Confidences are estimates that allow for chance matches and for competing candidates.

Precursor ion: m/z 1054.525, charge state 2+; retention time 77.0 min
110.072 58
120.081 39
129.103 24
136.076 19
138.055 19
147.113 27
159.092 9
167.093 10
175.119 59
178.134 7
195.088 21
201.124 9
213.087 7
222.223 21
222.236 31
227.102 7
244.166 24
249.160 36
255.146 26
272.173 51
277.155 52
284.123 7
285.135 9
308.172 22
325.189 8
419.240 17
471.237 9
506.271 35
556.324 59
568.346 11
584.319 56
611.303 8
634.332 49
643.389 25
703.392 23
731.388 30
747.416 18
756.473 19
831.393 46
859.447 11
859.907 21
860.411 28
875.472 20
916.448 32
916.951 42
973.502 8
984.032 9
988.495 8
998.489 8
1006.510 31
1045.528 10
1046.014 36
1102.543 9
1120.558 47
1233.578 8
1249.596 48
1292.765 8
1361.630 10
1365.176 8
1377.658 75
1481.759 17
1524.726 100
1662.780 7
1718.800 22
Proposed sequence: LYLGHFQENMQIQSFPR - near certain
Modified residues: none
Formula: C96H142N26O26S
Theoretical neutral mass: 2107.0309 Da
Matched intensity: 79%
Backbone bonds with an ion: 15 of 16
Organism: Homo sapiens
Labelled peaks: H immonium (110.07); F immonium (120.08); Y immonium (136.08); int GH-CO (167.09); y1 (175.12); int GH (195.09); a2 (249.16); y2-NH3 (255.15); y2 (272.17); b2 (277.16); int HF (285.14); int LGH (308.17); y3 (419.24); int YLGH (471.24); y4 (506.27); a5 (556.32); b5 (584.32); y5 (634.33); a6 (703.39); b6 (731.39); y6 (747.42); y13^2+ (831.39); b7 (859.45); y14^2+ (859.91); y14^2+ M+1 (860.41); y7 (875.47); y15^2+ (916.45); y15^2+ M+1 (916.95); b8 (988.50); y8 (1006.51); parent-NH3^2+ (1046.01); y9 (1120.56); b10 (1233.58); y10 (1249.60); b11 (1361.63); y11 (1377.66); y12 (1524.73); y14 (1718.80)

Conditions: Organism: Homo sapiens. The sample: material: bladder tissue; method: LC-MS/MS, Q Exactive HF. Cleavage enzyme: trypsin. Tandem mass spectra were obtained by HCD.